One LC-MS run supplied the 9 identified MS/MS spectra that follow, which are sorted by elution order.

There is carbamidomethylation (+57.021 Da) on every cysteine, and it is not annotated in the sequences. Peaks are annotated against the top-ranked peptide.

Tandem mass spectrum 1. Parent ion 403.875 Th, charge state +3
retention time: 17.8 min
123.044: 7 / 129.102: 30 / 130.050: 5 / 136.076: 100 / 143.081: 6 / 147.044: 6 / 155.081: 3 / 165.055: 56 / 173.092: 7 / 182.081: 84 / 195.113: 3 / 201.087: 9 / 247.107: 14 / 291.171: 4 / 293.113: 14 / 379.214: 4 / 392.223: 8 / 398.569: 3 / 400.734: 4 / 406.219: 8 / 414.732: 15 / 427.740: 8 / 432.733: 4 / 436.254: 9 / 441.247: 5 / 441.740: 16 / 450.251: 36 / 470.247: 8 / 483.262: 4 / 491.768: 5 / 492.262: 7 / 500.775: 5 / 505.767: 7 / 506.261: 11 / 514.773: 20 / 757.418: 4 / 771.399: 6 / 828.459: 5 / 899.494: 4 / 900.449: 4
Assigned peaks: 182.081 (y1), 129.102 (b2++), 757.418 (b6), 379.214 (b6++), 828.459 (b7), 414.732 (b7++), 899.494 (b8), 450.251 (b8++), 514.773 (b9++), 293.113 (y2-H2O), 406.219 (b7-NH3++), 441.247 (b8-H2O++), 441.740 (b8-NH3++), 505.767 (b9-H2O++), 506.261 (b9-NH3++), 143.081 (int(AA)), 173.092 (int(EA-CO)), 201.087 (int(EA)), 136.076 (imm(Y))
Top candidate: KKNKEEAAEY (confidence 99%)
Chemical formula: C52H84N14O19
Source protein: Small ribosomal subunit protein eS6 (RPS6, P62753)
Position in protein: 200-209
Neutral mass: 1208.603 Da

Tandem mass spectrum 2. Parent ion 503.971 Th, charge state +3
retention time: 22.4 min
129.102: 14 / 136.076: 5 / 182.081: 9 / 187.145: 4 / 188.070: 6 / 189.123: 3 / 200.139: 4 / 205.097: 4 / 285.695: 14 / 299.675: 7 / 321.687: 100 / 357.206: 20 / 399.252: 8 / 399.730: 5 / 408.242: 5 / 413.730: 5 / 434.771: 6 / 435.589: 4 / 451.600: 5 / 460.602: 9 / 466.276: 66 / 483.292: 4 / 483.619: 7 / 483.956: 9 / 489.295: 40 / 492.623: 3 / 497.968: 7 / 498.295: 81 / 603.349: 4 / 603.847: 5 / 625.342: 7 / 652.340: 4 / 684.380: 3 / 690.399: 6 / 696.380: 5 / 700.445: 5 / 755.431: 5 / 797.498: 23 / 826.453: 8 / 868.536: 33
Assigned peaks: 189.123 (y2), 700.445 (y7), 797.498 (y8), 399.252 (y8++), 868.536 (y9), 434.771 (y9++), 321.687 (b5++), 357.206 (b6++), 625.342 (b5-NH3), 696.380 (b6-NH3), 603.349 (b11-NH3++), 187.145 (a2), 497.968 (precursor-H2O+++), 498.295 (precursor-NH3+++), 603.847 (b11-NH3++ 13C)
Top candidate: TIRRDAPAGRKVGL (confidence 90%)
Chemical formula: C64H116N24O18
Source protein: Large ribosomal subunit protein uL2 (RPL8, P62917)
Position in protein: 224-237
Neutral mass: 1508.891 Da

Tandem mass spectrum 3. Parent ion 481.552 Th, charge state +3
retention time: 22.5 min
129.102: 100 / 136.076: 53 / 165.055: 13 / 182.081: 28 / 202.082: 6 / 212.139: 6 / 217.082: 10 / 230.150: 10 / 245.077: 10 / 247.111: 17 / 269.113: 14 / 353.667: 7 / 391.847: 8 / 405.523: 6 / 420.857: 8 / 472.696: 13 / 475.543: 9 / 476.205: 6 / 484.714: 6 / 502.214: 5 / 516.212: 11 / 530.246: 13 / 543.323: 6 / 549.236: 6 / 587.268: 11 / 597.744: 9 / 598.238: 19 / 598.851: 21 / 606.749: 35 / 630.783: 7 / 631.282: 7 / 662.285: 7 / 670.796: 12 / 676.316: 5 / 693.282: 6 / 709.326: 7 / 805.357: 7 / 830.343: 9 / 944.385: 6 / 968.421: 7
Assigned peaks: 182.081 (y1), 269.113 (y2), 676.316 (y5), 805.357 (y6), 968.421 (y7), 484.714 (y7++), 549.236 (y8++), 606.749 (y9++), 670.796 (y10++), 230.150 (b2), 530.246 (b8++), 587.268 (b9++), 630.783 (b10++), 476.205 (y7-NH3++), 597.744 (y9-H2O++), 598.238 (y9-NH3++), 662.285 (y10-NH3++), 212.139 (b2-H2O), 475.543 (precursor-NH3+++), 202.082 (int(NS)), 217.082 (int(DE-CO)), 245.077 (int(DE)), 136.076 (imm(Y)), 631.282 (b10++ 13C)
Top candidate: TKDEYERHNSY picked at isotope +1 (confidence 99%)
Chemical formula: C61H88N18O23
Neutral mass: 1441.634 Da (M+1 peak)

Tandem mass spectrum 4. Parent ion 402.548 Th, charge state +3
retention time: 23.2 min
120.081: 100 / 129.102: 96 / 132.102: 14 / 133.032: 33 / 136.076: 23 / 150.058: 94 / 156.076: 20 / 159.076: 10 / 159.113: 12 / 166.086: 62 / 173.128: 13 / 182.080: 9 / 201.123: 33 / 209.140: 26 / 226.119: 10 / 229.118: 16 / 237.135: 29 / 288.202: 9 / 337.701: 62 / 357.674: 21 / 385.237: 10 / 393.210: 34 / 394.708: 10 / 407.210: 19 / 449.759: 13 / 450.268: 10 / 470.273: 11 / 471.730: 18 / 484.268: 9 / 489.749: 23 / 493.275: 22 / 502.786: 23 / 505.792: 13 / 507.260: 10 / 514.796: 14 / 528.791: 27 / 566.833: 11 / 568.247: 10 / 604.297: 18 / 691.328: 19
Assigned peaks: 150.058 (y1), 385.237 (b7++), 449.759 (b8++), 493.275 (b9++), 528.791 (b10++), 484.268 (b9-H2O++)
Top candidate: GRKKDALESAM (confidence 90%)
Chemical formula: C49H88N16O17S
Source protein: Protein transport protein Sec16A (SEC16A, O15027)
Position in protein: 1628-1638
Neutral mass: 1204.622 Da

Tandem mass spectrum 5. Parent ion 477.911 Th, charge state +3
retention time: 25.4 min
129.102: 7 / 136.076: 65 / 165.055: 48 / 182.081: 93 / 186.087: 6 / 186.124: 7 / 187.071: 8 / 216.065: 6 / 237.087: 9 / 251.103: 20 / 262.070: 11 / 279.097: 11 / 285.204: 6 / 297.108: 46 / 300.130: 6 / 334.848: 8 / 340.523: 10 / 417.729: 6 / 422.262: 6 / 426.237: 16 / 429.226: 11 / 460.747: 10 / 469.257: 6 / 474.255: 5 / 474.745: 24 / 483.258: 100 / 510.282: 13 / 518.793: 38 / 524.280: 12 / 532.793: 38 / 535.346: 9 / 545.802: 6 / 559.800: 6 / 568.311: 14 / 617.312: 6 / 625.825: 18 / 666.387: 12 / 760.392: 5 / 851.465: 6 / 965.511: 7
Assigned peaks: 182.081 (y1), 297.108 (y2), 285.204 (b2), 422.262 (b3), 535.346 (b4), 666.387 (b5), 851.465 (b7), 426.237 (b7++), 965.511 (b8), 483.258 (b8++), 532.793 (b9++), 568.311 (b10++), 625.825 (b11++), 279.097 (y2-H2O), 474.255 (b8-H2O++), 474.745 (b8-NH3++), 524.280 (b9-NH3++), 559.800 (b10-NH3++), 617.312 (b11-NH3++), 186.087 (int(GQ)), 187.071 (int(AD)), 300.130 (int(GQN)), 510.282 (int(KHIM)), 136.076 (imm(Y))
Top candidate: RKHIMGQNVADY (confidence 99%)
Chemical formula: C61H98N20O18S
Source protein: Large ribosomal subunit protein uL18 (RPL5, P46777)
Position in protein: 196-207
Neutral mass: 1430.711 Da

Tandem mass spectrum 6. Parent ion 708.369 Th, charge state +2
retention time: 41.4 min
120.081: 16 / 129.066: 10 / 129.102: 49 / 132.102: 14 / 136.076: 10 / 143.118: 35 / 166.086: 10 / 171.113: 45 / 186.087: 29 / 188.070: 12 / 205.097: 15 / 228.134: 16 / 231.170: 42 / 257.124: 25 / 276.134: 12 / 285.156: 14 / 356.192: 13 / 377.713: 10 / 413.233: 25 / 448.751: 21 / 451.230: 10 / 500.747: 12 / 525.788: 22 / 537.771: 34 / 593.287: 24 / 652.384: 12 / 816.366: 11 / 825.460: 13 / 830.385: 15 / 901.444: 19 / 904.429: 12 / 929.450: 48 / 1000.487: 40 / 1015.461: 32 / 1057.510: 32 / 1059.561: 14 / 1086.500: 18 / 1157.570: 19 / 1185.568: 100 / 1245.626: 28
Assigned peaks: 132.102 (y1), 231.170 (y2), 1059.561 (y10), 1245.626 (y12), 171.113 (b2), 228.134 (b3), 816.366 (b8), 929.450 (b9), 1000.487 (b10), 500.747 (b10++), 1057.510 (b11), 1185.568 (b12), 593.287 (b12++), 143.118 (a2), 1157.570 (a12), 129.066 (int(AG)), 186.087 (int(GQ)), 257.124 (int(AGQ)), 285.156 (int(GQV)), 356.192 (int(AGQV))
Top candidate: VAGEDGRMIAGQVL (confidence 99%)
Chemical formula: C59H102N18O20S
Source protein: Heterogeneous nuclear ribonucleoproteins C1/C2 (HNRNPC, P07910)
Position in protein: 67-80
Neutral mass: 1414.723 Da

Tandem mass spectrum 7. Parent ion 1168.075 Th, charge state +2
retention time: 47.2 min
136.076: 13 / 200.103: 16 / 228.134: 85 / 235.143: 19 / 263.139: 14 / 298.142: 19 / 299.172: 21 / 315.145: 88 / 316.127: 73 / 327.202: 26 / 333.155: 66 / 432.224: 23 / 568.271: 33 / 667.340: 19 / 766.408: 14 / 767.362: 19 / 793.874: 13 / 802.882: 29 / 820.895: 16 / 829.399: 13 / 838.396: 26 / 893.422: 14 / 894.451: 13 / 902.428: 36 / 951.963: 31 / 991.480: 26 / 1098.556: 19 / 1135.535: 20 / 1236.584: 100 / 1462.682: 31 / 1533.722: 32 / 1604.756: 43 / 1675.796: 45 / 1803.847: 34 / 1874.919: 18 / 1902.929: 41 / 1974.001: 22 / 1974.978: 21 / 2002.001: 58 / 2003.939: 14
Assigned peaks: 333.155 (y2), 432.224 (y3), 1098.556 (y10), 263.139 (b2), 991.480 (b8), 1135.535 (b10), 568.271 (b10++), 1236.584 (b11), 1462.682 (b13), 1533.722 (b14), 767.362 (b14++), 1604.756 (b15), 802.882 (b15++), 1675.796 (b16), 838.396 (b16++), 1803.847 (b17), 902.428 (b17++), 1902.929 (b18), 951.963 (b18++), 2002.001 (b19), 315.145 (y2-H2O), 316.127 (y2-NH3), 793.874 (b15-H2O++), 829.399 (b16-H2O++), 893.422 (b17-H2O++), 235.143 (a2), 1874.919 (a18), 1974.001 (a19), 200.103 (int(AQ)), 228.134 (int(QV)), 299.172 (int(AQV)), 327.202 (int(QVV)), 136.076 (imm(Y))
Top candidate: YVSNEELRGSTPEAAAQVVQW picked at isotope +1 (confidence 99%)
Chemical formula: C102H156N28O35
Source protein: Elongation factor 1-gamma (EEF1G, P26641)
Position in protein: 78-98
Neutral mass: 2334.135 Da (M+1 peak)

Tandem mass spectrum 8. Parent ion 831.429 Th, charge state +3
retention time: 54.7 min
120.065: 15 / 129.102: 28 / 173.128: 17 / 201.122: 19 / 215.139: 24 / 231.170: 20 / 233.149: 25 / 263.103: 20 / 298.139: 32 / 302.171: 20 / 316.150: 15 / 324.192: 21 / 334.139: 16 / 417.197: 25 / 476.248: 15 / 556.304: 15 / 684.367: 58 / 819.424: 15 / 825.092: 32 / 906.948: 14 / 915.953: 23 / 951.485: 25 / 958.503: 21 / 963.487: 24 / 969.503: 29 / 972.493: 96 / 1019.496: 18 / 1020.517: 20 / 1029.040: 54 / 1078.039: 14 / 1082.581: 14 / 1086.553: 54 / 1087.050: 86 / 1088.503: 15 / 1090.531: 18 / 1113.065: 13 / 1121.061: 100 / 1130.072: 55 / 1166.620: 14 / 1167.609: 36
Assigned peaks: 120.065 (y1), 233.149 (y2), 556.304 (b5), 684.367 (b6), 969.503 (b9), 1082.581 (b10), 915.953 (b17++), 972.493 (b18++), 1029.040 (b19++), 1086.553 (b20++), 1130.072 (b21++), 215.139 (y2-H2O), 302.171 (y3-H2O), 417.197 (y4-H2O), 951.485 (b9-H2O), 476.248 (b9-H2O++), 906.948 (b17-H2O++), 963.487 (b18-H2O++), 1020.517 (b19-NH3++), 1078.039 (b20-NH3++), 1121.061 (b21-H2O++), 825.092 (precursor-H2O+++), 173.128 (int(SL-CO)), 201.122 (int(SL)), 298.139 (int(DSL-H2O)), 316.150 (int(DSL)), 1087.050 (b20++ 13C)
Top candidate: KLNEAQPSTIATSMRDSLIDSLT picked at isotope +1 (confidence 90%)
Chemical formula: C104H179N29O39S
Source protein: Eukaryotic translation initiation factor 6 (EIF6, P56537)
Position in protein: 223-245
Neutral mass: 2491.265 Da (M+1 peak)

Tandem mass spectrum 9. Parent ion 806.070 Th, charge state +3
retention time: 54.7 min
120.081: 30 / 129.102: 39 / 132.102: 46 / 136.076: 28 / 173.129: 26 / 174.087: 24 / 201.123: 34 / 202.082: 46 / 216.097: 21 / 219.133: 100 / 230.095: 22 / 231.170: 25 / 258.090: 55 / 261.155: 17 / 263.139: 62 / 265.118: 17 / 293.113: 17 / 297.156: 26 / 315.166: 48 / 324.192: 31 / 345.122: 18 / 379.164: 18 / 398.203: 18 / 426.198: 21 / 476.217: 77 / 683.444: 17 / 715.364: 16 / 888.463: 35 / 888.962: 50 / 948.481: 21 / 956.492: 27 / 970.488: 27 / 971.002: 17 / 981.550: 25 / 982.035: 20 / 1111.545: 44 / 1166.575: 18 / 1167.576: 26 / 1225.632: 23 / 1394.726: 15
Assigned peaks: 132.102 (y1), 219.133 (y2), 379.164 (y3), 476.217 (y4), 202.082 (b2), 315.166 (b3), 715.364 (b7), 888.463 (b16++), 201.123 (y2-H2O), 297.156 (b3-H2O), 398.203 (b4-H2O), 174.087 (a2), 230.095 (int(PC-CO)), 258.090 (int(PC)), 345.122 (int(PCS)), 136.076 (imm(Y)), 888.962 (b16++ 13C)
Top candidate: NSLTEAVLPKLHLDEDYPCSL picked at isotope +2 (confidence 90%)
Chemical formula: C106H168N26O36S
Source protein: Protein NipSnap homolog 1 (NIPSNAP1, Q9BPW8)
Position in protein: 88-108
Neutral mass: 2415.188 Da (M+2 peak)

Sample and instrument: Sample species: Homo sapiens. Anti-HA immunoprecipitation from HEK 293T cells; S-trap digestion with chymotrypsin, reduction and alkylation, Oasis HLB cleanup; nanoAcquity nanoLC on Q Exactive Plus, DDA Top10; Proteome Discoverer search for arginine methylation. Experimental condition: strain: HEK 293T; extract: chymotrypsin digest. Enzymatic digestion was performed using chymotrypsin. Tandem mass spectra were obtained by HCD.